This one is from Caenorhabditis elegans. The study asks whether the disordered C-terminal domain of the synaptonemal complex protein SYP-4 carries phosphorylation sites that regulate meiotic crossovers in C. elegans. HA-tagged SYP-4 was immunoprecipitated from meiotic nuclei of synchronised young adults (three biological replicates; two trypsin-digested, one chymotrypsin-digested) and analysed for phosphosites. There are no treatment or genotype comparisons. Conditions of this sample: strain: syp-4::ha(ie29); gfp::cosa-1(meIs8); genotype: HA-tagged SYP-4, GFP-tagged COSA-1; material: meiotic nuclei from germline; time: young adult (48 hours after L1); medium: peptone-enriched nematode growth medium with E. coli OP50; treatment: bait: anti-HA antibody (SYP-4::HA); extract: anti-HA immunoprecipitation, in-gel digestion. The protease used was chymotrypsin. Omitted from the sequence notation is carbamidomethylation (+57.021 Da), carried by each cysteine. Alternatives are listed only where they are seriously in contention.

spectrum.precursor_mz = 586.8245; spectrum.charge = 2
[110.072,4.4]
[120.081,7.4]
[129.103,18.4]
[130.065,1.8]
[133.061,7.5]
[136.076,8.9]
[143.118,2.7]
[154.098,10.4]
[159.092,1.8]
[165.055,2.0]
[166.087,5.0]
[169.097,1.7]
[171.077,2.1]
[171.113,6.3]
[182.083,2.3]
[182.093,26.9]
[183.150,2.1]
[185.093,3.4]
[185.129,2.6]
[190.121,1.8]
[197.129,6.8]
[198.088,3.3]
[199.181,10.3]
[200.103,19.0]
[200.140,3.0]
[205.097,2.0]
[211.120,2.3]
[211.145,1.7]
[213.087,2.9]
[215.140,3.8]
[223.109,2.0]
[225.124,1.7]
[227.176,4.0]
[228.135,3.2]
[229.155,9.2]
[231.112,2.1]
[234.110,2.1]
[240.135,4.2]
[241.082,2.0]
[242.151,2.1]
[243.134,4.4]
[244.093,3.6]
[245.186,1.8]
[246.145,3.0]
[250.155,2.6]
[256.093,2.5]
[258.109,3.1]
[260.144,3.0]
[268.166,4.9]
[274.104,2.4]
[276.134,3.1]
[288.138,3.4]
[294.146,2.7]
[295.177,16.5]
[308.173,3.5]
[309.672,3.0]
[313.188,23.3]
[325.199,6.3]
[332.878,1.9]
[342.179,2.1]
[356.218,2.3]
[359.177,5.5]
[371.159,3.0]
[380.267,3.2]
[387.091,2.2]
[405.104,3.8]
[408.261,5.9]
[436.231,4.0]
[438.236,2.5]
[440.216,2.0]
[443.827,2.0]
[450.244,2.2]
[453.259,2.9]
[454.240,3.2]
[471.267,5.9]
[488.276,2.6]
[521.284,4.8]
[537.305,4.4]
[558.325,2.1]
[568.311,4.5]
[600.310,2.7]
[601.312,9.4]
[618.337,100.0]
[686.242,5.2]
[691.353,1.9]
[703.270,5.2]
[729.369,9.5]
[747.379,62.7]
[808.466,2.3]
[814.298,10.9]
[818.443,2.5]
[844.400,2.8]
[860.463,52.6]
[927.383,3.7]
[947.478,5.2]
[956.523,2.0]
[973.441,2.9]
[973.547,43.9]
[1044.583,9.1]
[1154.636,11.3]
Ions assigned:
120.081  Imm-F
166.087  y1
169.097  internal PA
182.093  b2-H2O
185.129  internal AL
199.181  internal LI-CO
200.103  b2
215.140  internal IE-CO
225.124  internal IE-H2O
227.176  internal LI
243.134  internal IE
276.134  y2-H2O
294.146  y2
295.177  b3-H2O
309.672  y5++
313.188  b3
325.199  internal PAR
356.218  internal LIE
408.261  b4-H2O
450.244  y3
453.259  internal PARQ
454.240  internal EPAR
521.284  y4
537.305  b5-H2O
601.312  y5-NH3
618.337  y5
729.369  y6-H2O
747.379  y6
860.463  y7
956.523  y8-NH3
973.547  y8
1044.583  y9
Proposed sequence: QALIEPARQF
ID confidence: 0.99
Calculated mass: 1171.6350 Da; Intensity explained: 64%; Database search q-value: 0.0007; Protein match: Protein transport protein Sec61 subunit gamma (sec-61.G, Q19967); Position in protein: 5-14; Protein's organism: Caenorhabditis elegans; Measured neutral mass: 1171.634 Da; Order not shown by the fragments: none